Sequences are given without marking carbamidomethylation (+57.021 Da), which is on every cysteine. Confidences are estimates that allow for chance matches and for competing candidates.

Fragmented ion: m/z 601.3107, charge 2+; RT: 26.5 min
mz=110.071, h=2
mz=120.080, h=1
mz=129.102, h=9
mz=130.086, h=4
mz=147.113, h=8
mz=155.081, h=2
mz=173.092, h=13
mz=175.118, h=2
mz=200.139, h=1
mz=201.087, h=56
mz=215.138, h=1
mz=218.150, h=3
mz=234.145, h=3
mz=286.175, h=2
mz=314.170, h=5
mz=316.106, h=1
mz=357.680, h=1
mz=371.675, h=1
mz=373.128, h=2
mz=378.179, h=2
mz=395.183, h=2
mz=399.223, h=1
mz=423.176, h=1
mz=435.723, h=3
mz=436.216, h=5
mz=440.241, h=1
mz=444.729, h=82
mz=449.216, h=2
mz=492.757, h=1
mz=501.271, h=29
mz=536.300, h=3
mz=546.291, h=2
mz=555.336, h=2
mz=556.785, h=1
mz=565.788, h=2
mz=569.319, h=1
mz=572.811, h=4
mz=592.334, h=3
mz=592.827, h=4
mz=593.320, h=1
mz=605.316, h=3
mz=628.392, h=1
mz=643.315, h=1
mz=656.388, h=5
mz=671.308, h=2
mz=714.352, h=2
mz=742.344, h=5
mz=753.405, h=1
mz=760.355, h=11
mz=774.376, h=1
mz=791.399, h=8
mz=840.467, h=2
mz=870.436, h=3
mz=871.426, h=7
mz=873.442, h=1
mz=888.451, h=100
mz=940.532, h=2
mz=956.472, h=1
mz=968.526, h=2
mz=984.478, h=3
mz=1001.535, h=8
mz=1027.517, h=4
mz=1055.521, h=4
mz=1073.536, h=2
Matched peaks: y1-H2O = 129.10 | y1-NH3 = 130.09 | y1 = 147.11 | a2 = 173.09 | y2-H2O = 200.14 | b2 = 201.09 | y2 = 218.15 | a3 = 286.18 | b3 = 314.17 | y3 = 378.18 | y7-NH3 2+ = 436.22 | int PWR = 440.24 | y7 2+ = 444.73 | y4 = 449.22 | y8-NH3 2+ = 492.76 | y8 2+ = 501.27 | y9-H2O 2+ = 556.79 | y9 2+ = 565.79 | y5 = 605.32 | int PWRAC = 671.31 | int PWRACA = 742.34 | b6 = 753.41 | y6-NH3 = 774.38 | y6 = 791.40 | y7-NH3 = 871.43 | y7 = 888.45 | a8 = 956.47 | b8 = 984.48 | y8 = 1001.54
Candidate: AEIPWRACAK
Certainty: 0.99
Competing matches: none found
Mods: only the fixed ones
Precursor mass error: -0.4 ppm
Explained intensity: 81%
Bond coverage: 9 of 9
Precursor neutral mass: 1200.607 Da

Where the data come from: Conditions of this sample: run type: standard. Frag. method: HCD. No biological sample was used; the peptides were synthesised.